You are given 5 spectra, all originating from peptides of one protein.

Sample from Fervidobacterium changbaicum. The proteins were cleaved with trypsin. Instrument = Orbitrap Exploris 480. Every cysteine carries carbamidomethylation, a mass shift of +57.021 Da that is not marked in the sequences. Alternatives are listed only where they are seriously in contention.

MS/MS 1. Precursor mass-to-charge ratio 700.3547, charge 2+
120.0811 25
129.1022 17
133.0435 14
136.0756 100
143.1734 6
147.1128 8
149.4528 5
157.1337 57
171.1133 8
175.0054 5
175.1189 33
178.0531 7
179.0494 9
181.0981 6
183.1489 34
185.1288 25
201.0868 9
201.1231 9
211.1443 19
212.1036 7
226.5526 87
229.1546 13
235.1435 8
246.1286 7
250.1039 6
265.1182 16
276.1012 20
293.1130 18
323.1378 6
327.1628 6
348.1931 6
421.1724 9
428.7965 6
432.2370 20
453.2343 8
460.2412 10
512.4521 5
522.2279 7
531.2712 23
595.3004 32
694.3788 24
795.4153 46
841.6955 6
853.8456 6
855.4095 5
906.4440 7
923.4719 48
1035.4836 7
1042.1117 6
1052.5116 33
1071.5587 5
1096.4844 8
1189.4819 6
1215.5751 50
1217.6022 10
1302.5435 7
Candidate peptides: {"AIYEQTVYAWR": "high"}
Assignments: Imm-Y at 136.0756; a2 at 157.1337; y1 at 175.1189; b2 at 185.1288; int(TV) at 201.1231; int(YE-CO) at 265.1182; int(YE) at 293.1130; b3 at 348.1931; int(YEQ) at 421.1724; y3 at 432.2370; y7-H2O++ at 453.2343; y4 at 595.3004; y5 at 694.3788; y6 at 795.4153; y7-NH3 at 906.4440; y7 at 923.4719; y8-NH3 at 1035.4836; y8 at 1052.5116; y9 at 1215.5751

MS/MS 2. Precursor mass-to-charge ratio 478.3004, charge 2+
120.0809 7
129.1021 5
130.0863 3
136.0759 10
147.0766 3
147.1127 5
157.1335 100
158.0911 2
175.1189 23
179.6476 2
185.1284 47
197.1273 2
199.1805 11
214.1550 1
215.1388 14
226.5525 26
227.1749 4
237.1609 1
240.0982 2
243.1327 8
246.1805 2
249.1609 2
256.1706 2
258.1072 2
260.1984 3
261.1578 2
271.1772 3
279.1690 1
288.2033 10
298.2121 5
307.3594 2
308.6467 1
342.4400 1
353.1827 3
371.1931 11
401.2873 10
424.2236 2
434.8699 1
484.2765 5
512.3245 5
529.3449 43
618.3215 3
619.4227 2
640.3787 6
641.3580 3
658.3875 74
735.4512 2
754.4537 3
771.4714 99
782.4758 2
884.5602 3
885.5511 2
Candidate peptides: {"ALLEQIIR": "high"}
Assignments: a2 at 157.1335; y1-NH3 at 158.0911; y1 at 175.1189; b2 at 185.1284; int(LL-CO) at 199.1805; int(LE-CO) at 215.1388; int(LL) at 227.1749; int(EQ-H2O) at 240.0982; int(LE) at 243.1327; int(EQ) at 258.1072; y2-NH3 at 271.1772; y2 at 288.2033; b3 at 298.2121; int(LEQ-H2O) at 353.1827; int(LEQ) at 371.1931; y3 at 401.2873; int(LLEQ) at 484.2765; y4-NH3 at 512.3245; y4 at 529.3449; y5-H2O at 640.3787; y5-NH3 at 641.3580; y5 at 658.3875; y6 at 771.4714; y7 at 884.5602

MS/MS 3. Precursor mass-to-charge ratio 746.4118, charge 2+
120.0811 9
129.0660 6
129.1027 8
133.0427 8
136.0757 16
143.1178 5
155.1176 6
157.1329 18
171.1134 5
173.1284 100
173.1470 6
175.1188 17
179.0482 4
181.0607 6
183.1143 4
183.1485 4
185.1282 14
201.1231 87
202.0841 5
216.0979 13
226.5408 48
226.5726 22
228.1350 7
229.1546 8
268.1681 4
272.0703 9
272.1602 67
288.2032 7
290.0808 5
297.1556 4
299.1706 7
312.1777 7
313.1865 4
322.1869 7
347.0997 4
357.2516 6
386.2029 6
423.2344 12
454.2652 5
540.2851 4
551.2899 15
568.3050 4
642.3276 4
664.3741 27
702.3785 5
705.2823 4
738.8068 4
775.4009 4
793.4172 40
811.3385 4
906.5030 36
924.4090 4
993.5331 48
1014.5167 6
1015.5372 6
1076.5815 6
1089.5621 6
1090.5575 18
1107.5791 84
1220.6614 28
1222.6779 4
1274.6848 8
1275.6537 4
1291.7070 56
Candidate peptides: {"TVALNSLELQTFR": "high"}
Assignments: Imm-F at 120.0811; int(VA-CO) at 143.1178; int(AL-CO) at 157.1329; int(VA) at 171.1134; a2 at 173.1284; y1 at 175.1188; b2-H2O at 183.1143; int(AL) at 185.1282; b2 at 201.1231; int(NS) at 202.0841; int(LN) at 228.1350; b3 at 272.1602; int(ALN) at 299.1706; y2 at 322.1869; int(ALNS) at 386.2029; y3 at 423.2344; y4 at 551.2899; b6-H2O at 568.3050; y5 at 664.3741; y6-H2O at 775.4009; y6 at 793.4172; y7 at 906.5030; y8 at 993.5331; y9-H2O at 1089.5621; y9-NH3 at 1090.5575; y9 at 1107.5791; y10 at 1220.6614; y11 at 1291.7070

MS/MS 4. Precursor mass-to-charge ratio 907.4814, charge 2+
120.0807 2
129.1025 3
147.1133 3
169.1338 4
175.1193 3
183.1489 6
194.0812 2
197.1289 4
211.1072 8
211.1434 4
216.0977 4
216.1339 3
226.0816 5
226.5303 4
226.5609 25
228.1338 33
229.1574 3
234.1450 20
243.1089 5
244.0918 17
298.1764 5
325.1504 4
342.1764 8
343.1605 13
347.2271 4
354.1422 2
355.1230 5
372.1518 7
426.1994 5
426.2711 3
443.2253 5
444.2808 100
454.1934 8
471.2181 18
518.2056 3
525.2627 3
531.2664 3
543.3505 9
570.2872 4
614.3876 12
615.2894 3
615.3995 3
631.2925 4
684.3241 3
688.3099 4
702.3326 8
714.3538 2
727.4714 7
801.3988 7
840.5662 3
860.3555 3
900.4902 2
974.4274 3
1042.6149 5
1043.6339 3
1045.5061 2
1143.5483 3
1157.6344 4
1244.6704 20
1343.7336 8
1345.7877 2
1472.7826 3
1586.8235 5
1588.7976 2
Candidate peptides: {"VQNEVSDSDIIAVPLSK": "high"}
Assignments: y1-H2O at 129.1025; y1 at 147.1133; int(VP-CO) at 169.1338; int(PL-CO) at 183.1489; int(VP) at 197.1289; b2-NH3 at 211.1072; int(PL) at 211.1434; int(NE-CO) at 216.0977; y2-H2O at 216.1339; int(NE-H2O) at 226.0816; b2 at 228.1338; y2 at 234.1450; int(QN) at 243.1089; int(NE) at 244.0918; int(PLS) at 298.1764; b3-NH3 at 325.1504; b3 at 342.1764; int(NEV) at 343.1605; y3 at 347.2271; int(QNE-H2O) at 354.1422; int(QNE) at 372.1518; y4-H2O at 426.2711; a4 at 443.2253; y4 at 444.2808; b4-NH3 at 454.1934; b4 at 471.2181; y5 at 543.3505; b5 at 570.2872; y6 at 614.3876; y7 at 727.4714; y8 at 840.5662; y10 at 1042.6149; y11 at 1157.6344; y12 at 1244.6704; y13 at 1343.7336; y14 at 1472.7826; y15 at 1586.8235

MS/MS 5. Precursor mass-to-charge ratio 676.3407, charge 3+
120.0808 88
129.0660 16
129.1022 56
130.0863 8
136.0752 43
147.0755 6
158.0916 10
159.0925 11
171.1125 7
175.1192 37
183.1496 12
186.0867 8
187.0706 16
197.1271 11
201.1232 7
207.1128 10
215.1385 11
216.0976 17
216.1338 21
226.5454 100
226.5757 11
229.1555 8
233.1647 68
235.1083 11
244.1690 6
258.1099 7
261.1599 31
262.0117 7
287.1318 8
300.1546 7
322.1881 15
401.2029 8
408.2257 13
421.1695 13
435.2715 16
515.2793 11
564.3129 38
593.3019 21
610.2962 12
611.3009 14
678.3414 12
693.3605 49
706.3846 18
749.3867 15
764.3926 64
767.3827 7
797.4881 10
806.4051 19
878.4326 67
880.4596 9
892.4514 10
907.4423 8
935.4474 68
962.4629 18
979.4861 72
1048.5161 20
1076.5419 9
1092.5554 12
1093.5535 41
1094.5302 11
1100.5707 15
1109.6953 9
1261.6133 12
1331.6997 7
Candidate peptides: {"SKLDAYAGEITNAEELFR": "high"}
Assignments: Imm-F at 120.0808; int(AG) at 129.0660; Imm-Y at 136.0752; y1-NH3 at 158.0916; y1 at 175.1192; int(NA) at 186.0867; int(DA) at 187.0706; int(IT-H2O) at 197.1271; int(AY-CO) at 207.1128; int(IT) at 215.1385; int(TN) at 216.0976; b2 at 216.1338; int(LF-CO) at 233.1647; int(AY) at 235.1083; int(AGE) at 258.1099; int(LF) at 261.1599; int(LDA) at 300.1546; y2 at 322.1881; int(GEIT) at 401.2029; int(DAYA) at 421.1695; y3 at 435.2715; b5 at 515.2793; y4 at 564.3129; y10++ at 611.3009; b6 at 678.3414; y5 at 693.3605; b7 at 749.3867; y6 at 764.3926; b8 at 806.4051; y7 at 878.4326; b9 at 935.4474; y8-NH3 at 962.4629; y8 at 979.4861; b10 at 1048.5161; y9 at 1092.5554; y11-NH3 at 1261.6133

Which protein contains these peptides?
Carbohydrate ABC transporter permease (CBS1_09110, A0AAE5XDI3).

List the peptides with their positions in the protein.
VQNEVSDSDIIAVPLSK (281-297), ALLEQIIR (315-322), SKLDAYAGEITNAEELFR (403-420), TVALNSLELQTFR (421-433), AIYEQTVYAWR (434-444).

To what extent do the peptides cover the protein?
Coverage: 67 of 716 residues, 9%.